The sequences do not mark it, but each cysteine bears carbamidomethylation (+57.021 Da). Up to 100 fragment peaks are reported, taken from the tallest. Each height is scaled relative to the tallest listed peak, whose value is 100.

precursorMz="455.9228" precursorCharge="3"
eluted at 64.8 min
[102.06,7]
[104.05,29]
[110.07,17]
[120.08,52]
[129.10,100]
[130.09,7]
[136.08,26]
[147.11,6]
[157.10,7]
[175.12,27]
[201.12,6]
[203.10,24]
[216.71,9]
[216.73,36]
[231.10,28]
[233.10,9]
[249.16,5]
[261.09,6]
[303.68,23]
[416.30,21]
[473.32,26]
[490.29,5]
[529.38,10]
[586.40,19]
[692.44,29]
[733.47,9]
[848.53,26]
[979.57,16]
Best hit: GVTEMGVYLLKR (99%)
Molecular formula: C61H104N16O17S; Matched intensity: 64%; Neutral mass: 1364.747 Da; Stretches of unproven order: G1-V2, T3-E4, G6-V7, L10-K11
Peak annotations:
m/z 102.06: Imm-E
m/z 104.05: Imm-M
m/z 129.10: a(2)
m/z 136.08: Imm-Y
m/z 157.10: b(2)
m/z 175.12: y(1)
m/z 201.12: int VT
m/z 203.10: int TE-CO
m/z 231.10: int TE
m/z 233.10: int EM-CO
m/z 261.09: int EM
m/z 416.30: y(3)
m/z 490.29: y(8)^2
m/z 529.38: y(4)
m/z 692.44: y(5)
m/z 848.53: y(7)
m/z 979.57: y(8)

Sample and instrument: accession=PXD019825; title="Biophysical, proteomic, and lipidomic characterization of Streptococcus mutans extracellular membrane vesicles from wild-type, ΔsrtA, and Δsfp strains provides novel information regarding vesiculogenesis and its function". Biological source: Streptococcus mutans serotype C. Conditions of this sample: material: cytoplasmic membrane; medium: Terleckyj defined medium; genotype: wild type. Cleavage enzyme: trypsin. Spectrometer: Q Exactive HF.